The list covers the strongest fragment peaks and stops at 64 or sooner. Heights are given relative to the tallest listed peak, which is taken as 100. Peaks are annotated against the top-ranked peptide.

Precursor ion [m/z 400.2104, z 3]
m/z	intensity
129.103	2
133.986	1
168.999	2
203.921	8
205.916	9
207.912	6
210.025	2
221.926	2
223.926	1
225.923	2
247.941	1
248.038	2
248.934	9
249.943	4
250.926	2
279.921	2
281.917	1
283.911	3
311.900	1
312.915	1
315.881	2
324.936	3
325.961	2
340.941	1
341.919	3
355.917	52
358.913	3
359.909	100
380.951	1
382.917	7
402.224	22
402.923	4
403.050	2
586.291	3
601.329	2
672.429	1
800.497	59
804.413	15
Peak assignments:
586.291,y5
Call: QTTPGKPGEQR, tentative
Observed mass: 1197.609 Da

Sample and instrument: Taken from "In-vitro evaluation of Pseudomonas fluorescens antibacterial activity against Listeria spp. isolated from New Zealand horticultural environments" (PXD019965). Taxonomy: Pseudomonas fluorescens. The sample: material: cells; medium: BHI broth; time: 24 h growth; extract: whole-cell lysate, tryptic digest. Digestion enzyme: trypsin. Instrument used: TripleTOF 6600.